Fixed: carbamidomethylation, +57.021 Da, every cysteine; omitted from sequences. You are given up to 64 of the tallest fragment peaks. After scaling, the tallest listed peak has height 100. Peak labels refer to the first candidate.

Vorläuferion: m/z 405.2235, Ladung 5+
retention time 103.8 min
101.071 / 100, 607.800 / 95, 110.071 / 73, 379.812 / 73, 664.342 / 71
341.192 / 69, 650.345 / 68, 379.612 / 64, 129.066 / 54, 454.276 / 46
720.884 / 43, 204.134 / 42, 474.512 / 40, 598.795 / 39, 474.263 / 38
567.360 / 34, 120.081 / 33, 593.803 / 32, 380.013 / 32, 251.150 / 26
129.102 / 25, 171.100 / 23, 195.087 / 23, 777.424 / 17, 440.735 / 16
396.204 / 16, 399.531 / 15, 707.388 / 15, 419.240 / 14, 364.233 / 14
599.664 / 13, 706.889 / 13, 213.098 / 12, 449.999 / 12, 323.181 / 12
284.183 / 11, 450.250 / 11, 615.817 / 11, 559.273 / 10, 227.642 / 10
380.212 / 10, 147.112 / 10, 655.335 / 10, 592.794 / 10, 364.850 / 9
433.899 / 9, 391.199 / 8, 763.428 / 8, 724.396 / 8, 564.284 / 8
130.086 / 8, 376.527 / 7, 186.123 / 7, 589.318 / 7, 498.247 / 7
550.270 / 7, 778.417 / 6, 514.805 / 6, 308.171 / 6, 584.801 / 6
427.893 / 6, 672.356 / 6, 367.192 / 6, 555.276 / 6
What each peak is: [(101.071, "a2"), (110.071, "immonium H"), (129.066, "b2"), (129.102, "y1-H2O"), (130.086, "y1-NH3"), (147.112, "y1"), (171.100, "y3++"), (186.123, "y2-H2O"), (204.134, "y2"), (227.642, "y4++"), (284.183, "y5++"), (308.171, "LHG internal"), (323.181, "y3-H2O"), (341.192, "y3"), (364.233, "LLH internal"), (379.612, "y16^5"), (379.812, "y16^5 13C"), (380.013, "y16^5 13C2"), (380.212, "y16^5 13C3"), (419.240, "y8-NH3++"), (454.276, "y4"), (567.360, "y5"), (584.801, "b10++"), (599.664, "y15+++"), (724.396, "PERILD internal")]
Matches:
#1 GAPERILDRCSSILLHGK (0.90)
Molecular formula: C86H148N28O26S | Share of listed intensity explained: 49% | Source protein: Sodium/potassium-transporting ATPase subunit alpha-1 (ATP1A1, P05023) | Residues: 509-526 | Residues the ladder does not order: G1-A2, E4-C10, S11-I13

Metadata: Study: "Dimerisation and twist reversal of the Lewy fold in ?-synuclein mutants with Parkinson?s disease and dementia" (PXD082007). Derived from Homo sapiens. Recorded for this sample: material: brain; extract: sarkosyl-insoluble fraction; method: label-free LC-MS/MS, Q Exactive Plus. Cleavage enzyme: trypsin. Peptide fragmentation: HCD.